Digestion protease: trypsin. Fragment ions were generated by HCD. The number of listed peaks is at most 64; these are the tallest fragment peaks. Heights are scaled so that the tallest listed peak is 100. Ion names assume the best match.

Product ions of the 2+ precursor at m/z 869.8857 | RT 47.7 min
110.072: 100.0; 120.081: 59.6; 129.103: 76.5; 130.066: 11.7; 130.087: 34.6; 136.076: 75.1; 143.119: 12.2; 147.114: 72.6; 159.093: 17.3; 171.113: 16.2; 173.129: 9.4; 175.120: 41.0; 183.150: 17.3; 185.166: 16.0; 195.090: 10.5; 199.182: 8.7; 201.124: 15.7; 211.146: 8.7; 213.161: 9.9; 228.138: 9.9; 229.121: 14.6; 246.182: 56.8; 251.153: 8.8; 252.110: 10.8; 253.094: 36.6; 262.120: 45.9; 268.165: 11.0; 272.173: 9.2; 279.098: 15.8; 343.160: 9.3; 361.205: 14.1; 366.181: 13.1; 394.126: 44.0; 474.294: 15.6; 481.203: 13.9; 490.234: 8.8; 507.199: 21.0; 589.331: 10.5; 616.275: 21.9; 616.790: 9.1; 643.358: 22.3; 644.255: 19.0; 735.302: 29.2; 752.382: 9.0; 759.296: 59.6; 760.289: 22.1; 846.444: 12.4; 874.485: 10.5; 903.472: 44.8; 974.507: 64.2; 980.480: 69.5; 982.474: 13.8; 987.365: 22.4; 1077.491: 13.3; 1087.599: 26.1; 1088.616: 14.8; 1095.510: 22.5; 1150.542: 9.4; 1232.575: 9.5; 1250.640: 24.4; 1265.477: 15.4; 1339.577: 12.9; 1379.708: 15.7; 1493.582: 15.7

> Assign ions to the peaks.
110.072 imm. H | 129.103 y(1)-H2O | 136.076 imm. Y | 147.114 y(1) | 980.480 y(8) | 759.296 b(6) | 246.182 y(2) | 394.126 b(3) | 253.094 internal HD | 130.087 y(1)-NH3 | 735.302 internal PMYDLD | 1095.510 y(9) | 616.275 a(5) | 507.199 b(4) | 644.255 b(5) | 279.098 b(2) | 201.124 internal DL-CO | 1493.582 b(12) | 474.294 y(4) | 1265.477 b(10) | 229.121 internal DL | 361.205 y(3) | 481.203 internal DDLH | 1077.491 y(9)-H2O | 366.181 internal DLH | 1232.575 y(10) | 616.790 y(10) 2+ | 752.382 y(6) | 251.153 internal LH

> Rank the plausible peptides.
YDDLHDPMYDLDVK [90%]; or HDDLYDPMYDLDVK [5%]
The fragments do not clearly separate these candidates.